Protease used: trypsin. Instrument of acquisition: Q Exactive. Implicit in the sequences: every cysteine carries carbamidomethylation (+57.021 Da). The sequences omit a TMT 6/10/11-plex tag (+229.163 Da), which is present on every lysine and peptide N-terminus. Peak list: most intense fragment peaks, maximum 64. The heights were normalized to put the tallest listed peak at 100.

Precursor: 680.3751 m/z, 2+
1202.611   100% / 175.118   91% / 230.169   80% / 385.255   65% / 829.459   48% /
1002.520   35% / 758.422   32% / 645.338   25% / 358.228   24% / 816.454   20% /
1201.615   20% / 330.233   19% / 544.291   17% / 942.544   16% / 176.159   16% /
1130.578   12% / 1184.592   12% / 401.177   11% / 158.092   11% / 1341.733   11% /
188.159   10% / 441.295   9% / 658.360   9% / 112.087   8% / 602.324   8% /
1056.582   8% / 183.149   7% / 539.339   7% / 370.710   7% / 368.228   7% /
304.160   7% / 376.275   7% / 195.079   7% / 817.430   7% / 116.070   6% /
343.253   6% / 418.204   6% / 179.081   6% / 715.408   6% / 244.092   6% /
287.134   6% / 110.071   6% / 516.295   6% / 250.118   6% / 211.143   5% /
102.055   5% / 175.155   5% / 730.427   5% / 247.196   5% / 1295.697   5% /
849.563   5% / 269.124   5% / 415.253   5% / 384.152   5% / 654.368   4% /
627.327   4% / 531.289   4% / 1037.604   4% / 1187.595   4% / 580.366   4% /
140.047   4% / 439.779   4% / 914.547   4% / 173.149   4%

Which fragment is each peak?
175.118 [y1], 304.160 [y2], 418.204 [y3], 531.289 [y4], 602.324 [y5], 715.408 [y6], 816.454 [y7], 1002.520 [y9], 358.228 [b1], 415.253 [b2], 544.291 [b3], 645.338 [b4], 758.422 [b5], 829.459 [b6], 942.544 [b7], 1056.582 [b8], 158.092 [y1-NH3], 287.134 [y2-NH3], 401.177 [y3-NH3], 627.327 [b4-H2O], 330.233 [a1], 516.295 [a3], 730.427 [a5], 914.547 [a7], 244.092 [int(NE)], 102.055 [Imm-E], 112.087 [Imm-R-NH3], 230.169 [whole tag]

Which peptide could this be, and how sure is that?
QGETLALNER
Match probability: 99%

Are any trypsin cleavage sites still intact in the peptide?
Missed sites: 0.